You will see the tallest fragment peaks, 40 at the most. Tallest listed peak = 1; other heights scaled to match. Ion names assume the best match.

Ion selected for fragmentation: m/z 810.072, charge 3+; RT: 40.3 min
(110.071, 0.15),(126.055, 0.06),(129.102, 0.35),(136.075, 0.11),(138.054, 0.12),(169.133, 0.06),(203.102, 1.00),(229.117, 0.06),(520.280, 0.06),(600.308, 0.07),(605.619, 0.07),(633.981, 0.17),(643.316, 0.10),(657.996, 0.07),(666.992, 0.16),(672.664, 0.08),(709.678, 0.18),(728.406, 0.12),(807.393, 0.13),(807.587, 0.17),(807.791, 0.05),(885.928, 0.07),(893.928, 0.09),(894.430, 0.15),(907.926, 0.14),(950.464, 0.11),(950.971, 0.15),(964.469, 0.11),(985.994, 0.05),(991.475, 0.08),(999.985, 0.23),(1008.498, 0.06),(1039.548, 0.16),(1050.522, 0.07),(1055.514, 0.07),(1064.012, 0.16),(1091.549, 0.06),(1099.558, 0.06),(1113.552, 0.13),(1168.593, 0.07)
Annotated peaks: y2 +PS = 203.102 | b2 +LD = 229.117 | b5 +NTR = 600.308 | b6 +K = 728.406 | b9 +PVD = 1039.548 | b9²⁺ = 520.280 | b10 +E = 1168.593 | b15²⁺ = 907.926 | b16²⁺ +L = 964.469 | b17²⁺ +A = 999.985 | b18²⁺ +Q = 1064.012 | b19²⁺ +V = 1113.552 | b17-NH3²⁺ = 991.475 | H immonium = 110.071 | Y immonium = 136.075
Possible sequences:
1) LDNTRKPVDEYKDCHLAQVPS (confident, 99%)
PTMs: none
Calculated mass: 2427.1853 Da
Intensity explained: 50%
Cleavages seen: 10 of 20
Protein: Serotransferrin (TF, P02787)

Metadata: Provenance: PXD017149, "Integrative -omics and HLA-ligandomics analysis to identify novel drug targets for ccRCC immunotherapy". Biological source: Homo sapiens. The sample: material: tumor tissue; clinical group: clear cell renal cell carcinoma; extract: HLA class II peptides (Tü39 and L243 immunoprecipitation). Digestion enzyme: none used. MS instrument: LTQ Orbitrap | fragmentation: HCD.